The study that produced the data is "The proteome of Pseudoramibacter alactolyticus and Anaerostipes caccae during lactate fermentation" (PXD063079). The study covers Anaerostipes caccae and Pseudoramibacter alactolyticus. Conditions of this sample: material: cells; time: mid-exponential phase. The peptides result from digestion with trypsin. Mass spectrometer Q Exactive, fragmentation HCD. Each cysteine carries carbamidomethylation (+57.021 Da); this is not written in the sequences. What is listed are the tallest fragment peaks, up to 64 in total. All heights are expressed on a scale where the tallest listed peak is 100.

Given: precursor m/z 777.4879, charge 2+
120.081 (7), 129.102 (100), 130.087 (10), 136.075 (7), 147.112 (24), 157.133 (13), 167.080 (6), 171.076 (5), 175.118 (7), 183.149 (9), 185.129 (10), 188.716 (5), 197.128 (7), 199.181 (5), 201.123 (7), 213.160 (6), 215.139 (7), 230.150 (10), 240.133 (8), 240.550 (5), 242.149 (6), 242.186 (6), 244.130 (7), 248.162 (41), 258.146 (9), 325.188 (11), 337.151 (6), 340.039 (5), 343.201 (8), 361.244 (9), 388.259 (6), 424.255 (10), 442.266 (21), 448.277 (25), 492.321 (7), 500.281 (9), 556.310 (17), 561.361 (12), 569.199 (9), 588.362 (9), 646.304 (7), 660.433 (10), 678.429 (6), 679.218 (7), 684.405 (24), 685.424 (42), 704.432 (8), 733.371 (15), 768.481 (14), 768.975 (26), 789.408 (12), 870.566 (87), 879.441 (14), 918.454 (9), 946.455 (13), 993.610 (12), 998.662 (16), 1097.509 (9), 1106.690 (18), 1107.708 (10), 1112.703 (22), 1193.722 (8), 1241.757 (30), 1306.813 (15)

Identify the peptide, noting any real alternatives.
ALKENKPIVISITK - 99%

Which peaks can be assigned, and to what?
y1+ +K	147.112
y2+ +T	248.162
y3+ +I	361.244
y4+ +S	448.277
y5+ +I	561.361
y6+ +V	660.433
y8+ +PI	870.566
y9+ +K	998.662
y10+ +N	1112.703
y11+ +E	1241.757
y12++ +K	685.424
b2+ +AL	185.129
b4+ +KE	442.266
b5+ +N	556.310
b6+ +K	684.405
b9+ +PIV	993.610
b10+ +I	1106.690
b11+ +S	1193.722
b12+ +I	1306.813
b13++ +T	704.432
y1-H2O+	129.102
y1-NH3+	130.087
y2-H2O+	230.150
b4-H2O+	424.255
b11-H2O++	588.362
a2+	157.133
parent-H2O++	768.481
parent-NH3++	768.975
internal-IT-H2O	197.128
internal-IS	201.123
internal-IV	213.160
internal-IT	215.139
internal-KE-H2O	240.133
internal-LK	242.186
internal-KE	258.146
internal-KENK	500.281

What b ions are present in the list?
b2, b4, b5, b6, b9, b10, b11, b12 and b13.

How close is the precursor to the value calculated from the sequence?
+3.9 ppm, based on a calculated m/z of 777.4849.

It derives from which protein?
Heme-degrading domain-containing protein (ANACAC_01618, B0MDH5, Anaerostipes caccae), residues 39 to 52.